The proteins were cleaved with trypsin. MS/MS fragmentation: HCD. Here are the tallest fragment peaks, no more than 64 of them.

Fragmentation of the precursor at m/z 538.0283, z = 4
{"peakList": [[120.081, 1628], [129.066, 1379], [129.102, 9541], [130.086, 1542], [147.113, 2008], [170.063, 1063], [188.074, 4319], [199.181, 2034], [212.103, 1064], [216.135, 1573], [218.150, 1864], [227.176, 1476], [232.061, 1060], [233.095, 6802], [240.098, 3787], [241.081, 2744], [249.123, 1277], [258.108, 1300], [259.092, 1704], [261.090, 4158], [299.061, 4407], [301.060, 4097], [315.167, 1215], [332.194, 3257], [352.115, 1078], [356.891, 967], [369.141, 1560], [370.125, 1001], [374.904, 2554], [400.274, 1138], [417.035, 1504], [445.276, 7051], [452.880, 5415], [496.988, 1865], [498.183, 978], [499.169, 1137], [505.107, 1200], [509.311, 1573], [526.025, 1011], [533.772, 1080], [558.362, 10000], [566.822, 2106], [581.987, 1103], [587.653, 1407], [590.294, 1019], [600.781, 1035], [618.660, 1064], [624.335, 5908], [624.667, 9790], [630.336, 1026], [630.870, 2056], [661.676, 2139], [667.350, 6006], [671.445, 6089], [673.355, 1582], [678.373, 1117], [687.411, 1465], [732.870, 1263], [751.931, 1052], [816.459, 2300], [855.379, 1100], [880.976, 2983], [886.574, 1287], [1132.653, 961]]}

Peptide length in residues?
The peptide has 18 residues.

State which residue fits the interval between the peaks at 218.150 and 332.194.
The two peaks differ by 114.044; this matches asparagine (N), residue mass 114.043.

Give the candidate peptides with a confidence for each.
MEQEEELKDMSKIILNAK
Chance of being right: 0.99

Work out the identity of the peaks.
129.102 y1-H2O, 130.086 y1-NH3, 147.113 y1, 199.181 int(II-CO), 216.135 int(SK), 218.150 y2, 227.176 int(II), 233.095 a2, 240.098 int(EQ-H2O), 241.081 int(EE-H2O), 258.108 int(EQ), 259.092 int(EE), 261.090 b2, 315.167 y3-NH3, 332.194 y3, 400.274 y7^2+, 445.276 y4, 509.311 y9^2+, 533.772 prec-NH3^4+, 558.362 y5, 566.822 y10^2+, 587.653 y15^3+, 630.336 y16^3+, 630.870 y11^2+, 671.445 y6, 673.355 y17^3+, 687.411 y12^2+, 751.931 y13^2+, 816.459 y14^2+, 880.976 y15^2+, 886.574 y8